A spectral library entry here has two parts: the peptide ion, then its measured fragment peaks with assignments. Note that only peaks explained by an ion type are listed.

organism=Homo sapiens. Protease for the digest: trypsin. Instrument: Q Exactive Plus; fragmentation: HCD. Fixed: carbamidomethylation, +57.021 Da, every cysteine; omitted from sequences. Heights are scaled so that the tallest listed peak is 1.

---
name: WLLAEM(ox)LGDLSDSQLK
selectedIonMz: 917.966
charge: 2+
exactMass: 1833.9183
m_z: [101.071,102.055,129.102,130.086,147.113,159.091,260.196,272.175,300.171,413.254,475.290,590.312,677.343,790.422,905.458,962.483,1075.560,1158.600,1222.584]
I: [0.44,0.18,0.93,0.31,0.49,0.62,0.26,0.96,1.00,0.29,0.36,0.16,0.27,0.29,0.18,0.74,0.30,0.18,0.18]
label: ["imm Q","imm E","y1-H2O","y1-NH3","y1","imm W","y2","a2","b2","b3","y4","y5","y6","y7","y8","y9","y10","b10","y11"]
P(correct): 99%